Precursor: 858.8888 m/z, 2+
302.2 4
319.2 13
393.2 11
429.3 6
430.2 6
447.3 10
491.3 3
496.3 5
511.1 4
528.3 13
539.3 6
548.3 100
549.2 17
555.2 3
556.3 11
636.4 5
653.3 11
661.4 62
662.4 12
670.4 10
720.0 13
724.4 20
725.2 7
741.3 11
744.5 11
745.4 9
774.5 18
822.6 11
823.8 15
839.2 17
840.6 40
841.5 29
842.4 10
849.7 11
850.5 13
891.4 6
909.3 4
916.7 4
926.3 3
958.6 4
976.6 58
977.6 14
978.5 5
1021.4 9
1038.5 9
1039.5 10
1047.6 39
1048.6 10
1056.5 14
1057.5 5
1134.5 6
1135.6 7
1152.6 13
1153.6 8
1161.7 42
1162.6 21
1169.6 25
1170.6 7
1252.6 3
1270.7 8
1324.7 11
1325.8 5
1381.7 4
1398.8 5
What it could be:
1. DYIRDDFDTEKGDK, 0.90
Mods: none; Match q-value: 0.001; Protein's organism: Saccharomyces cerevisiae; Observed mass: 1715.763 Da
Ion assignments: y3-NH3 302.2, y3 319.2, y4-H2O 429.3, y4 447.3, b4 548.3, b4 isotope 549.2, y12(2+) 720.0, y7-H2O 774.5, y10-NH3 1152.6, y10-NH3 isotope 1153.6, y10 1169.6, y10 isotope 1170.6, b10-H2O 1252.6, b10 1270.7, b11-NH3 1381.7, b11 1398.8

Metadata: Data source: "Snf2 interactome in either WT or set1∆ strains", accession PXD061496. This sample is of Saccharomyces cerevisiae origin. The study asks whether the histone H3K4 methyltransferase complex SET1C/COMPASS interacts with and methylates the SWI/SNF remodeler subunit Snf2 in vivo. GFP-tagged Snf2 was affinity-purified with GFP nanobodies from wild-type and set1 deletion yeast strains (three biological replicates each, plus untagged controls), and co-purifying proteins and modifications were identified by LC-MS/MS. Recorded for this sample: material: Snf2-GFP affinity purification; extract: GFP nanobody pull-down, in-gel trypsin digest. Protease for the digest: trypsin. Spectra were acquired on Orbitrap Fusion. Fragment tolerance: 0.5 m/z.